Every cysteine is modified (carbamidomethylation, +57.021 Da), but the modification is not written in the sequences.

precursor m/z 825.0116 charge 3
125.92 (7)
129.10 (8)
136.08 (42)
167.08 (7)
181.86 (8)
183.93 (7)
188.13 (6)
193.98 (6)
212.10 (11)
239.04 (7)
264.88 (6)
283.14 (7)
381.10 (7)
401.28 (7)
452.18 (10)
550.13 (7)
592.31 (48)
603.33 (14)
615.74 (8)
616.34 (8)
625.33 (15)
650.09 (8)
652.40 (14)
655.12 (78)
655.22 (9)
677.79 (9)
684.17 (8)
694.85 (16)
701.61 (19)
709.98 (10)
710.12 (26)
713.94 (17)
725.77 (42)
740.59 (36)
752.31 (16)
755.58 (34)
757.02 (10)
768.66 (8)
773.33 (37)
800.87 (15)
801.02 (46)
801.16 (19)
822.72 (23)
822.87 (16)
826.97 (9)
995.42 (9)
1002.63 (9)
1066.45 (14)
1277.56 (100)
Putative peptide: TESHESSYSSTPNANCEPNAYK, probability 0.60
Observed mass: 2472.013 Da
Explained peaks:
125.92 (7) <?>
129.10 (8) <y1-H2O>
136.08 (42) <immonium Y>
167.08 (7) <?>
181.86 (8) <?>
183.93 (7) <?>
188.13 (6) <?>
193.98 (6) <?>
212.10 (11) <?>
239.04 (7) <?>
264.88 (6) <?>
283.14 (7) <internal PNA>
381.10 (7) <?>
401.28 (7) <?>
452.18 (10) <b8-H2O^2+>
550.13 (7) <?>
592.31 (48) <y5>
603.33 (14) <?>
615.74 (8) <?>
616.34 (8) <?>
625.33 (15) <?>
650.09 (8) <?>
652.40 (14) <?>
655.12 (78) <?>
655.22 (9) <?>
677.79 (9) <?>
684.17 (8) <?>
694.85 (16) <?>
701.61 (19) <?>
709.98 (10) <?>
710.12 (26) <?>
713.94 (17) <?>
725.77 (42) <?>
740.59 (36) <?>
752.31 (16) <?>
755.58 (34) <?>
757.02 (10) <?>
768.66 (8) <?>
773.33 (37) <?>
800.87 (15) <?>
801.02 (46) <?>
801.16 (19) <?>
822.72 (23) <?>
822.87 (16) <?>
826.97 (9) <?>
995.42 (9) <y8>
1002.63 (9) <?>
1066.45 (14) <y9>
1277.56 (100) <y11>

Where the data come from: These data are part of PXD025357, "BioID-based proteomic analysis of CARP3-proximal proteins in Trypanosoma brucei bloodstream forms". Organism of origin: Trypanosoma brucei. Conditions of this sample: material: cells; time: bloodstream form. Digestion: trypsin. The measurements were made on Q Exactive. Fragments with a clear isotope pattern were recalculated as singly charged ions.